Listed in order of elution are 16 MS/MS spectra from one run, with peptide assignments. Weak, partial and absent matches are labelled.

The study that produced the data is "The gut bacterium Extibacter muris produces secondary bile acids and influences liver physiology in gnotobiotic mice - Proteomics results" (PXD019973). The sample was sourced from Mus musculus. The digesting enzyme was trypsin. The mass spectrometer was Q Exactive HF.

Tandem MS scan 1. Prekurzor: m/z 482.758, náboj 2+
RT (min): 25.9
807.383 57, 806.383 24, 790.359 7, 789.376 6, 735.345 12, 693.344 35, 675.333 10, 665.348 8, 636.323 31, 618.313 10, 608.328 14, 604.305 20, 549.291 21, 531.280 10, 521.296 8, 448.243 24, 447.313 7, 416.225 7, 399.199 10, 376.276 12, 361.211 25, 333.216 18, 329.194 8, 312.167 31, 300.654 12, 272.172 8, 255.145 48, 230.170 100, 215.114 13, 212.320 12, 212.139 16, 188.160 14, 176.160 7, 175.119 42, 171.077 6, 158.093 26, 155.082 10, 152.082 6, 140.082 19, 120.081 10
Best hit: (+229.16)-MSTSGPR
How sure: near certain, 99%
Ions assigned: 230.17 = intact tag | 255.15 = y2-NH3 | 175.12 = y1 | 693.34 = b5 | 312.17 = y3-NH3 | 636.32 = b4 | 158.09 = y1-NH3 | 361.21 = b1 | 448.24 = b2 | 549.29 = b3 | 604.31 = y6 | 333.22 = a1 | 608.33 = a4 | 618.31 = b4-H2O | 531.28 = b3-H2O | 399.20 = y4-NH3 | 675.33 = b5-H2O | 155.08 = internal GP | 665.35 = a5 | 521.30 = a3 | 272.17 = y2 | 329.19 = y3 | 416.23 = y4

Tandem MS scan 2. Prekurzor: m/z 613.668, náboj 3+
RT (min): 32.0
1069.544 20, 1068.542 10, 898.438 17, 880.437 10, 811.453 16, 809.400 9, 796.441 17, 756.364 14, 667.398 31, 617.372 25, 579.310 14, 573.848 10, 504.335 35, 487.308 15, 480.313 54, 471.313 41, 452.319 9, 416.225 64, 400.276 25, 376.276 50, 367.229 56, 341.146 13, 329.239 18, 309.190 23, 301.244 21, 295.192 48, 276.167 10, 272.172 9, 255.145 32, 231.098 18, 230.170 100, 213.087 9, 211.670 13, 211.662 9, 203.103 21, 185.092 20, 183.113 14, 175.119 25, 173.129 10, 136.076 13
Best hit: (+229.16)-HIHITQATETTTTR
How sure: near certain, 99%
Ions assigned: 230.17 = intact tag | 367.23 = b1 | 480.31 = b2 | 617.37 = b3 | 175.12 = y1 | 309.19 = b3²⁺ | 579.31 = y5 | 880.44 = y8 | 276.17 = y2 | 809.40 = y7 | 452.32 = a2
Probably co-isolated: (+229.16)-VAAPQDGSPR [z=2] - 272.17 = y2 | 400.28 = b2 | 416.23 = y4 | 471.31 = b3 | 756.36 = y7 | 811.45 = b6 | 898.44 = y9

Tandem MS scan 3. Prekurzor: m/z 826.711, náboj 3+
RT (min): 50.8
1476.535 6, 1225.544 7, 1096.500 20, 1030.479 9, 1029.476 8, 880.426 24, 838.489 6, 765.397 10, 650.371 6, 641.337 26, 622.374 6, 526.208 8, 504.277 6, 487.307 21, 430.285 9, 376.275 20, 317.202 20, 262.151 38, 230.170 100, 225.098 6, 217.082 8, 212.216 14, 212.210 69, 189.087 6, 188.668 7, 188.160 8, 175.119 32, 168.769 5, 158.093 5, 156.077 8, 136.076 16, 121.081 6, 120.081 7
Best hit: (+229.16)-SIGYDDTDESHC(+57.02)VEHIESR
How sure: very likely, 90%
Ions assigned: 230.17 = intact tag | 262.15 = y2 | 175.12 = y1 | 641.34 = y5 | 880.43 = b6 | 487.31 = b3 | 1096.50 = b8 | 317.20 = b1 | 136.08 = imm(Y) | 765.40 = b5 | 1030.48 = y8+i | 430.29 = b2 | 1029.48 = y8 | 217.08 = internal DT | 526.21 = internal HC(+57.02)VE | 1225.54 = b9 | 504.28 = y4 | 622.37 = a4 | 189.09 = internal DT-CO | 225.10 = internal SH | 650.37 = b4 | 158.09 = y1-NH3

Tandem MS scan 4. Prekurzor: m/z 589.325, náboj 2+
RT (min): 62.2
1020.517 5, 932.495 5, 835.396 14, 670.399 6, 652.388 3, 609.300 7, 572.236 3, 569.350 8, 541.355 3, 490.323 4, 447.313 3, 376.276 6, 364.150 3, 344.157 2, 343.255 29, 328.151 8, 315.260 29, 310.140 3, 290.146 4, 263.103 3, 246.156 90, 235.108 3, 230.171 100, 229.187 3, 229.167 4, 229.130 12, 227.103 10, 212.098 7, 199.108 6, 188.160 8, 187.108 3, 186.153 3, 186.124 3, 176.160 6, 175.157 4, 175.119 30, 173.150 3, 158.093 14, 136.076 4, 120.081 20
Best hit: (+229.16)-LTPEFDAR
How sure: toss-up, 45%
Not ruled out: (+229.16)-LTPEDFAR, long shot, 30%
Two adjacent residues could be the other way round.
Ions assigned (top candidate): 230.17 = intact tag | 246.16 = y2 | 175.12 = y1 | 343.26 = b1 | 315.26 = a1 | 120.08 = imm(F) | 835.40 = y7 | 158.09 = y1-NH3 | 229.13 = y2-NH3 | 227.10 = internal PE | 328.15 = internal TPE | 199.11 = internal TP | 670.40 = b4 | 932.50 = b6 | 263.10 = internal FD | 310.14 = internal TPE-H2O | 652.39 = b4-H2O | 235.11 = internal FD-CO | 541.36 = b3 | 344.16 = y3-NH3

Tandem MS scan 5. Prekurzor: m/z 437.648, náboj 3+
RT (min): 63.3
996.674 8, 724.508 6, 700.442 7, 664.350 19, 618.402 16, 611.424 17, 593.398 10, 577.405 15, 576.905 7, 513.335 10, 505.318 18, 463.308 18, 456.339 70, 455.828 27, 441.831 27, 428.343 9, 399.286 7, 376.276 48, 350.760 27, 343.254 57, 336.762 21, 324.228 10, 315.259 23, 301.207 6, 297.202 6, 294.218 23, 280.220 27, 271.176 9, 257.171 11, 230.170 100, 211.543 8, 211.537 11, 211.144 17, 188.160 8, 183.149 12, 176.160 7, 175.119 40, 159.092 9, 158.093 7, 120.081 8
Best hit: (+229.16)-K(+229.16)IPIIIR
How sure: near certain, 99%
Ions assigned: 230.17 = intact tag | 175.12 = y1 | 350.76 = b2²⁺ | 455.83 = b4²⁺ | 294.22 = b1²⁺ | 611.42 = y5 | 324.23 = internal IPI | 271.18 = y2-NH3 | 399.29 = b3²⁺ | 158.09 = y1-NH3 | 724.51 = y6

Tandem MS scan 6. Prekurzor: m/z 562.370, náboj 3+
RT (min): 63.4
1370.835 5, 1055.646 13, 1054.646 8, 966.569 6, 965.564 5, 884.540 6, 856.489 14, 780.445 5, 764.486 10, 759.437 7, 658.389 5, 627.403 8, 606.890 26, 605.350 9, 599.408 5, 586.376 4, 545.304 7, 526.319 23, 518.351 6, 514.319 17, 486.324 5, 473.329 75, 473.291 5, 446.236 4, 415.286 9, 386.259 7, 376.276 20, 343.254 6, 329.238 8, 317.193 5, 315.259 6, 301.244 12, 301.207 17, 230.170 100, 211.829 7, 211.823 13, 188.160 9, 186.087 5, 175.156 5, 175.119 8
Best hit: (+229.16)-VGQLLK(+229.16)DPK(+229.16)
How sure: near certain, 99%
Ions assigned: 230.17 = intact tag | 473.33 = y2 | 606.89 = b7²⁺ | 376.28 = y1 | 514.32 = b3 | 301.24 = a1 | 627.40 = b4 | 329.24 = b1 | 386.26 = b2 | 486.32 = a3 | 599.41 = a4 | 586.38 = internal LK(+229.16)D

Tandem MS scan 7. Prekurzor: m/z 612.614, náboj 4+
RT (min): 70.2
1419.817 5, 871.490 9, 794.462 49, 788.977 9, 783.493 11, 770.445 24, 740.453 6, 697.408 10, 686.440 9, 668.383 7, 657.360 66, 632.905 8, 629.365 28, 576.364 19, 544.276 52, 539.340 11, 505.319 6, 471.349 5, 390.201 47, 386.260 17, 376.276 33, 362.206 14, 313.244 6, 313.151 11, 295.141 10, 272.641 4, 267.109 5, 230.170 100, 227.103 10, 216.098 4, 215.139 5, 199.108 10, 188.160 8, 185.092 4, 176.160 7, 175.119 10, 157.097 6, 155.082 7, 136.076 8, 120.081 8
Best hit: (+229.16)-C(+57.02)PGLLTPSQIK(+229.16)PGTYK(+229.16)
How sure: near certain, 99%
Ions assigned: 230.17 = intact tag | 657.36 = b4 | 544.28 = b3 | 794.46 = y5 | 390.20 = b1 | 376.28 = y1 | 629.37 = a4 | 770.45 = b5 | 576.36 = y6²⁺ | 362.21 = a1 | 313.15 = internal PSQ | 783.49 = internal PSQIK(+229.16) | 539.34 = y2 | 697.41 = y4 | 199.11 = internal TP | 295.14 = internal PSQ-H2O | 788.98 = y10²⁺ | 686.44 = internal SQIK(+229.16) | 871.49 = b6 | 136.08 = imm(Y) | 632.91 = y7²⁺ | 155.08 = internal PG | 157.10 = internal PS-CO | 740.45 = y9²⁺ | 215.14 = internal LT | 471.35 = internal IK(+229.16) | 185.09 = internal PS | 216.10 = internal SQ

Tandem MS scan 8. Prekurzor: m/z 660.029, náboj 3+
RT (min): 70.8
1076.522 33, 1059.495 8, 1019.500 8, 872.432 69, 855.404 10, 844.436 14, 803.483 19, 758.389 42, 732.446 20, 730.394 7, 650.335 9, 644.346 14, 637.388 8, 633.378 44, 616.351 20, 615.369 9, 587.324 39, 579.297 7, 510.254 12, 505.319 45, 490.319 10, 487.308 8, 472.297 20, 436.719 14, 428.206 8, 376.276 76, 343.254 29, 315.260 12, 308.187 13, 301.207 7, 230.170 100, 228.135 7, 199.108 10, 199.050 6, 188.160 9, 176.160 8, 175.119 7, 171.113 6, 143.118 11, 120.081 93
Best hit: (+229.16)-IEDGNNFGVAVQEK(+229.16)
How sure: near certain, 99%
Ions assigned: 230.17 = intact tag | 120.08 = imm(F) | 376.28 = y1 | 872.43 = b6 | 505.32 = y2 | 633.38 = y3 | 758.39 = b5 | 587.32 = b3 | 1076.52 = b8 | 343.25 = b1 | 732.45 = y4 | 472.30 = b2 | 616.35 = y3-NH3 | 803.48 = y5 | 644.35 = b4 | 844.44 = a6 | 308.19 = y3-H2O²⁺ | 315.26 = a1 | 143.12 = internal VA-CO | 855.40 = b6-NH3 | 615.37 = y3-H2O | 1019.50 = b7 | 1059.50 = b8-NH3 | 487.31 = y2-H2O | 228.14 = internal VQ | 730.39 = a5 | 171.11 = internal VA

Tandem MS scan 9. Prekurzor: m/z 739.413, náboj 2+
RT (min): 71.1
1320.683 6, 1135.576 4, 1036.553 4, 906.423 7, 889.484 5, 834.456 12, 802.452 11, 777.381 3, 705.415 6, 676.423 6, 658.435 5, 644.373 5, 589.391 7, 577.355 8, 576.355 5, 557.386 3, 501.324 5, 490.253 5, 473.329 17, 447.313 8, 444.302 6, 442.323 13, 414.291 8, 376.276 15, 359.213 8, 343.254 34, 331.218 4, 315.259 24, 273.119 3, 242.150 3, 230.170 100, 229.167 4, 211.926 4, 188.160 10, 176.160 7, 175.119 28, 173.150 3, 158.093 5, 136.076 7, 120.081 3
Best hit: (+229.16)-LAYQELQIDR
How sure: near certain, 99%
Ions assigned: 230.17 = intact tag | 343.25 = b1 | 175.12 = y1 | 315.26 = a1 | 834.46 = b5 | 577.36 = b3 | 414.29 = b2 | 136.08 = imm(Y) | 705.42 = b4 | 644.37 = y5 | 158.09 = y1-NH3 | 1135.58 = y9 | 273.12 = y2-NH3
Probably co-isolated: (+229.16)-IVFSPEEAK(+229.16) [z=2] - 376.28 = y1 | 442.32 = b2 | 447.31 = y2 | 576.36 = y3 | 589.39 = b3 | 676.42 = b4 | 802.45 = y5 | 889.48 = y6 | 1036.55 = y7

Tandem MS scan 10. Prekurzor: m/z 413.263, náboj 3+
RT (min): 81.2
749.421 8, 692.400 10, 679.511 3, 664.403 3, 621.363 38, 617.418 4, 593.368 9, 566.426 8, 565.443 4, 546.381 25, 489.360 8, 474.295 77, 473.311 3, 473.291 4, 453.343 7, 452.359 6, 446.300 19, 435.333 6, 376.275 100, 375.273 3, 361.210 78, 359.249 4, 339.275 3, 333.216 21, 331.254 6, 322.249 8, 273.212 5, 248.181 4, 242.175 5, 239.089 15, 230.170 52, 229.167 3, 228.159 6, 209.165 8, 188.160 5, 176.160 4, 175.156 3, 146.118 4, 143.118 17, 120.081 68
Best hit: (+229.16)-MIFAGIK(+229.16)
How sure: near certain, 99%
Ions assigned: 376.28 = y1 | 361.21 = b1 | 474.30 = b2 | 120.08 = imm(F) | 230.17 = intact tag | 621.36 = b3 | 546.38 = y3 | 333.22 = a1 | 446.30 = a2 | 692.40 = b4 | 593.37 = a3 | 489.36 = y2 | 749.42 = b5 | 359.25 = y1-NH3 | 617.42 = y4 | 664.40 = a4

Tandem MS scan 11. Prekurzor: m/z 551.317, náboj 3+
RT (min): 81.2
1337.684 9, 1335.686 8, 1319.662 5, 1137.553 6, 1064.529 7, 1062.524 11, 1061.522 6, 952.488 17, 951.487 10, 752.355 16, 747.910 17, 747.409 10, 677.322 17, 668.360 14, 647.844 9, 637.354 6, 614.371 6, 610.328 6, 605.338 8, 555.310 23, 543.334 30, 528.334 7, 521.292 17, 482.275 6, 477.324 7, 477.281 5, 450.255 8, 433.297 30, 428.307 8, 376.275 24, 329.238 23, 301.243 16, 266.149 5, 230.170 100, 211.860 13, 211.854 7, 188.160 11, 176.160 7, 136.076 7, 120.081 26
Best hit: (+229.16)-VVSIFGNTGDGK(+229.16)
How sure: very likely, 90%
Ions assigned: 230.17 = intact tag | 433.30 = y2 | 120.08 = imm(F) | 376.28 = y1 | 329.24 = b1 | 301.24 = a1 | 428.31 = b2 | 266.15 = y3-NH3²⁺

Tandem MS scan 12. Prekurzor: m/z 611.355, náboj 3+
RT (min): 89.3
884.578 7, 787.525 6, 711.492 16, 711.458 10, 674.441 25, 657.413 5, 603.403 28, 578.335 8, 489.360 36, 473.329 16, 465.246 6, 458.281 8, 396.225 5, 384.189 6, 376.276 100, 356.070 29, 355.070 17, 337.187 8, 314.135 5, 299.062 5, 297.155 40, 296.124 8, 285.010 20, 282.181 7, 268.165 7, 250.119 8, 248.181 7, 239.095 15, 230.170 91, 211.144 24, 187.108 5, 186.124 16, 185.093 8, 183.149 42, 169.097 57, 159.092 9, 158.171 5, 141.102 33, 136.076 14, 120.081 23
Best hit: (+42.01)-SSPAQPAVPAPLANLK(+229.16)
How sure: very likely, 90%
Ions assigned: 376.28 = y1 | 230.17 = intact tag | 297.16 = internal PAQ | 489.36 = y2 | 603.40 = y3 | 674.44 = y4 | 296.12 = b3-H2O | 884.58 = y6 | 282.18 = internal APL | 268.17 = internal PAV | 465.25 = internal PAQPA | 384.19 = internal SPAQ | 787.53 = y5 | 396.23 = internal QPAV | 657.41 = y4-NH3 | 314.14 = b3

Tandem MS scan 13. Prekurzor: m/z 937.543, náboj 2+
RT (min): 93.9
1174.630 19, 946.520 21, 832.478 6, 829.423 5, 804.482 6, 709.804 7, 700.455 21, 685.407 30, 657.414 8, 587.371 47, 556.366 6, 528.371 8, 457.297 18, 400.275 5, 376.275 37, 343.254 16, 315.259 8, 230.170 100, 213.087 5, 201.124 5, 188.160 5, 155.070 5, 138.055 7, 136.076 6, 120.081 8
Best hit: (+229.16)-LGGVEFNIDLPNK(+229.16)
How sure: near certain, 99%
Ions assigned: 230.17 = intact tag | 587.37 = y3 | 376.28 = y1 | 685.41 = b5 | 946.52 = b7 | 700.46 = y4 | 1174.63 = b9 | 457.30 = b3 | 343.25 = b1 | 120.08 = imm(F) | 315.26 = a1 | 528.37 = a4 | 657.41 = a5 | 556.37 = b4 | 804.48 = a6 | 832.48 = b6 | 400.28 = b2

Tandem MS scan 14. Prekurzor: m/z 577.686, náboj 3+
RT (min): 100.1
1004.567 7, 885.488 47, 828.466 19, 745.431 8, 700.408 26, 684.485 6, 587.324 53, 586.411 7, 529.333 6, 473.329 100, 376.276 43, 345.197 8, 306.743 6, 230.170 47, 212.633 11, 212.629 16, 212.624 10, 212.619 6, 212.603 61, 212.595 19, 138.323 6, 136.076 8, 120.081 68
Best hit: (+229.16)-DIELQGFLIPK(+229.16)
How sure: near certain, 99%
Ions assigned: 473.33 = y2 | 120.08 = imm(F) | 587.32 = b3 | 885.49 = b6 | 230.17 = intact tag | 376.28 = y1 | 700.41 = b4 | 828.47 = b5 | 345.20 = b1 | 586.41 = y3

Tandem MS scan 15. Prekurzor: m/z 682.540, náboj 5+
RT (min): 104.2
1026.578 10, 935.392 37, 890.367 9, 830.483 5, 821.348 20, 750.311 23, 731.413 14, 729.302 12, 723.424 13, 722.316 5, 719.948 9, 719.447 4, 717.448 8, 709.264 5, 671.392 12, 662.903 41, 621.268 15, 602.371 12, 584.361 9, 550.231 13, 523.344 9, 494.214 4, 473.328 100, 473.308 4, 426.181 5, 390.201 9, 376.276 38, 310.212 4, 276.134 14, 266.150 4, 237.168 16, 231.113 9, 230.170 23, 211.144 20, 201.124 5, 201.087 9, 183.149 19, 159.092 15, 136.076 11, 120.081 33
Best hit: (+229.16)-C(+57.02)C(+57.02)AEANPPAC(+57.02)YGTVLAEFQPLVEEPK(+229.16)
How sure: very likely, 90%
Ions assigned: 473.33 = y2 | 376.28 = y1 | 935.39 = b6 | 120.08 = imm(F) | 230.17 = intact tag | 750.31 = b4 | 211.14 = internal PL | 821.35 = b5 | 183.15 = internal PL-CO | 237.17 = y2²⁺ | 621.27 = b3 | 276.13 = internal FQ | 731.41 = y4 | 550.23 = b2 | 602.37 = y3 | 136.08 = imm(Y) | 390.20 = b1 | 201.09 = internal AE | 584.36 = y3-H2O | 201.12 = internal TV | 830.48 = y5 | 426.18 = internal PPAC(+57.02) | 722.32 = a4 | 266.15 = internal PPA | 310.21 = internal PLV

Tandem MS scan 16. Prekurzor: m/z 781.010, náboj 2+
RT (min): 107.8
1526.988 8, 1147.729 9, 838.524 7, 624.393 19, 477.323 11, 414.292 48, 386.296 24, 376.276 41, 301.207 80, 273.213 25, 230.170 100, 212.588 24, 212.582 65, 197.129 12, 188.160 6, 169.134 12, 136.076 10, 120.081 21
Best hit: (+229.16)-ALPVLTLFTK(+229.16)
How sure: near certain, 99%
Ions assigned: 230.17 = intact tag | 301.21 = b1 | 414.29 = b2 | 376.28 = y1 | 273.21 = a1 | 386.30 = a2 | 120.08 = imm(F) | 624.39 = y3 | 197.13 = internal PV | 169.13 = internal PV-CO | 477.32 = y2 | 1147.73 = y8 | 838.52 = y5